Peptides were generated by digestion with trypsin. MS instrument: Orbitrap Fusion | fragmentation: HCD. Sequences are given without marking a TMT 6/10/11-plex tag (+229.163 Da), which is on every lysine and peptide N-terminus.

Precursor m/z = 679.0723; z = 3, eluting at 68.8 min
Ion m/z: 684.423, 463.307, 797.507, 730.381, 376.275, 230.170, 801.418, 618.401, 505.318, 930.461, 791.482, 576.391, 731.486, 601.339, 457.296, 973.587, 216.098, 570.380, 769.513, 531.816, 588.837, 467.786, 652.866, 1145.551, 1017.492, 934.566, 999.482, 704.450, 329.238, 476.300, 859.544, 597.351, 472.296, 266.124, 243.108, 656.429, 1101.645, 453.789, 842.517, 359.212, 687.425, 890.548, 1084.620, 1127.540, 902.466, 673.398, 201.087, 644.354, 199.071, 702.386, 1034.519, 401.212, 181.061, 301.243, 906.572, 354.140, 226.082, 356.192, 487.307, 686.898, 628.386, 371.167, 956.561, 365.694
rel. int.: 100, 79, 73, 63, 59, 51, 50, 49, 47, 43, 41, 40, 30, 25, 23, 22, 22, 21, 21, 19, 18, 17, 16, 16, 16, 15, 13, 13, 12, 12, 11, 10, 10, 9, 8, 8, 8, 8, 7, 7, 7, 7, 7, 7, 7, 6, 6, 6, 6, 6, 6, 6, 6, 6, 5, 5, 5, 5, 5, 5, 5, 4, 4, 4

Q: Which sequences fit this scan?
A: VQLNIHQNQLIEK
ID confidence: near certain

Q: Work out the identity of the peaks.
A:
  230.17 cleaved tag
  243.11 int(QN)
  266.12 int(HQ)
  301.24 a1
  329.24 b1
  356.19 int(QLN)
  371.17 int(QNQ)
  376.28 y1
  457.30 b2
  467.79 b6 2+
  487.31 y2-H2O
  505.32 y2
  531.82 b7 2+
  570.38 b3
  588.84 b8 2+
  618.40 y3
  644.35 b9-NH3 2+
  652.87 b9 2+
  656.43 a4
  673.40 parent-NH3 3+
  684.42 b4
  731.49 y4
  769.51 a5
  797.51 b5
  842.52 y5-NH3
  859.54 y5
  906.57 a6
  934.57 b6
  956.56 y6-NH3
  973.59 y6
  1084.62 y7-NH3
  1101.65 y7

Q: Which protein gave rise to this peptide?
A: Uncharacterized protein, isoform L (Dmel\CG1674, H9XVM9), residues 454 to 466 (shared; other genes: 2).